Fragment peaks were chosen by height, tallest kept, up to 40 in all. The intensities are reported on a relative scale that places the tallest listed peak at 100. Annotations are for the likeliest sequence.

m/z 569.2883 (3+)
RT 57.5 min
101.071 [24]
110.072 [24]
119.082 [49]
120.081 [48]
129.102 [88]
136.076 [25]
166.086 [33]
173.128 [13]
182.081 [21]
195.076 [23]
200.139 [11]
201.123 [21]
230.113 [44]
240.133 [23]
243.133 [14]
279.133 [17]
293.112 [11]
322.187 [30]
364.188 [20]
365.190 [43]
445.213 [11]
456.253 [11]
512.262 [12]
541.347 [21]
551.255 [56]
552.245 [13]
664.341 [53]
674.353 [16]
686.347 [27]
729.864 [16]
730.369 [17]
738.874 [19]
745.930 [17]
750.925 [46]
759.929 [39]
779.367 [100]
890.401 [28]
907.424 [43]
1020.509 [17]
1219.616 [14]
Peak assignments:
| m/z | ion |
|---|---|
| 779.367 | y6 |
| 551.255 | y4 |
| 664.341 | y5 |
| 120.081 | immonium F |
| 230.113 | b2 |
| 907.424 | y7 |
| 166.086 | y1 |
| 322.187 | y2 |
| 890.401 | y7-NH3 |
| 686.347 | b6 |
| 101.071 | immonium Q |
| 738.874 | y12^2 |
| 1020.509 | y8 |
| 730.369 | y12-H2O^2 13C |
| 674.353 | y11^2 |
| 729.864 | y12-H2O^2 |
| 445.213 | y7-H2O^2 |
| 200.139 | KA internal |
Candidate: TQEKAQLQDLNDRF [0.99]
Formula: C72H116N22O26 | Calculated mass: 1704.8431 Da | Mass error: -0.0 ppm | Explained intensity: 51% | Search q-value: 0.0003 | Source protein: Neurofilament light polypeptide (NEFL, P07196) | Protein positions: 88-101 | Organism: Homo sapiens | Peptide ends: one end was not made by the enzyme | Residues whose order the peaks leave open: T1-Q2, K4-Q6, N11-D12

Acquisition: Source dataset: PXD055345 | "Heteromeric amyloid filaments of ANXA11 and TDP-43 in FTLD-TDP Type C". Material from Homo sapiens was analysed. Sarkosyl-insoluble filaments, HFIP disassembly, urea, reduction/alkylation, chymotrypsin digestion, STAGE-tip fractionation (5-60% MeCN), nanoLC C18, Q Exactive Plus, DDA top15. Recorded for this sample: material: prefrontal cortex, sarkosyl-insoluble filament extract; clinical group: FTLD-TDP type C; extract: sarkosyl-insoluble, chymotrypsin digest; fraction: 2. Protein cleavage by chymotrypsin. MS2 spectra: HCD, acquired on Q Exactive Plus.